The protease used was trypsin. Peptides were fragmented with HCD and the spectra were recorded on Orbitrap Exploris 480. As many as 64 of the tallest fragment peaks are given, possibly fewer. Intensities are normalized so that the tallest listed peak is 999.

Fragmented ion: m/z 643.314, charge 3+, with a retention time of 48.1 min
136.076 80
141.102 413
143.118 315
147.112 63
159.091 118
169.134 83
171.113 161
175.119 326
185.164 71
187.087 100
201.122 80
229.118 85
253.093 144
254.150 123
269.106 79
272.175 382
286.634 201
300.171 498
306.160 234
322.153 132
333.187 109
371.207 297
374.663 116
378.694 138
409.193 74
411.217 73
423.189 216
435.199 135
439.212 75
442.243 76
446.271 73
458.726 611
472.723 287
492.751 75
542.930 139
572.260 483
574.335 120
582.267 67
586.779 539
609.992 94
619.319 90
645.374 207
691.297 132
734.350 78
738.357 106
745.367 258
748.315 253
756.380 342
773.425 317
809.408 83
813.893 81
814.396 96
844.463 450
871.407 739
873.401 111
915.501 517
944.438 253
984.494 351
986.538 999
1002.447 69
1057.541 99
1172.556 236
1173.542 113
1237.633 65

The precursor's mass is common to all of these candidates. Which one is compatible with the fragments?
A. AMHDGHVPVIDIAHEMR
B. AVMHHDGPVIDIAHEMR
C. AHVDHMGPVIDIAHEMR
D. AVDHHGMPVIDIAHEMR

Choose B, AVMHHDGPVIDIAHEMR. The b and y ion matches total 19 for A, 25 for B, 22 for C and 20 for D.

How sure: 99%
Peaks accounted for: 175.119 y1 +R, 306.160 y2 +M, 435.199 y3 +E, 572.260 y4 +H, 286.634 y4^2+, 322.153 y5^2+ +A, 756.380 y6 +I, 378.694 y6^2+, 871.407 y7 +D, 984.494 y8 +I, 492.751 y8^2+, 1237.633 y11 +GPV, 619.319 y11^2+, 745.367 y13^2+ +HD, 813.893 y14^2+ +H, 542.930 y14^3+, 171.113 b2 +AV, 439.212 b4 +MH, 691.297 b6 +HD, 748.315 b7 +G, 374.663 b7^2+, 423.189 b8^2+ +P, 944.438 b9 +V, 472.723 b9^2+, 1172.556 b11 +ID, 586.779 b11^2+, 143.118 a2, 411.217 a4, 201.122 ID-CO internal, 229.118 ID internal, 253.093 HD internal, 254.150 GPV internal, 269.106 MH internal, 814.396 y14^2+ M+1